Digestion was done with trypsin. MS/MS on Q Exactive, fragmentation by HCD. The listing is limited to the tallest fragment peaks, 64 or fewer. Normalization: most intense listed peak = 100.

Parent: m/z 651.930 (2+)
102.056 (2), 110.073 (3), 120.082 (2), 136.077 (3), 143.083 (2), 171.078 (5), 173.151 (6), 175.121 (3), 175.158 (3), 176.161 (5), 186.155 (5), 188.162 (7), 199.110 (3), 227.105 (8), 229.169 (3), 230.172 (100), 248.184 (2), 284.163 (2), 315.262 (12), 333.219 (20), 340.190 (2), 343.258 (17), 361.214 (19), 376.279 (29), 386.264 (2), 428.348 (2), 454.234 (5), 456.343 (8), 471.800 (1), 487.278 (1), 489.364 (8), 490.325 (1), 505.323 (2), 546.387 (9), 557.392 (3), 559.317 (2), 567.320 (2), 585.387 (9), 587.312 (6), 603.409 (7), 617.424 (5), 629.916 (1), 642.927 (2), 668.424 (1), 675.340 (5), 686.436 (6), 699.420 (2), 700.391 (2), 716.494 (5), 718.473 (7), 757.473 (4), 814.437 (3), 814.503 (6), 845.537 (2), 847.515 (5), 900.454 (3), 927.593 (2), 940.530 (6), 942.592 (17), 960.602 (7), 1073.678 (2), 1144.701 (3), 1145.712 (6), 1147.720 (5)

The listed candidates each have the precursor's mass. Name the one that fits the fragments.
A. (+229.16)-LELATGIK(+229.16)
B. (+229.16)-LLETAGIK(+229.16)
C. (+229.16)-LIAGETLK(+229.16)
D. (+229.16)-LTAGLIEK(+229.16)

The answer is B, (+229.16)-LLETAGIK(+229.16). Matched b and y ion counts: 9 for A, 13 for B, 7 for C and 4 for D.

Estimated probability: 99%
Peaks accounted for: y1 = 376.279; y2 = 489.364; y3 = 546.387; y4 = 617.424; y5 = 718.473; y6 = 847.515; y7 = 960.602; b1 = 343.258; b2 = 456.343; b3 = 585.387; b4 = 686.436; b5 = 757.473; b6 = 814.503; y7-H2O = 942.592; y7-H2O^2 = 471.800; b4-H2O = 668.424; a1 = 315.262; a2 = 428.348; a3 = 557.392; parent-H2O^2 = 642.927; imm. E = 102.056; cleaved tag = 230.172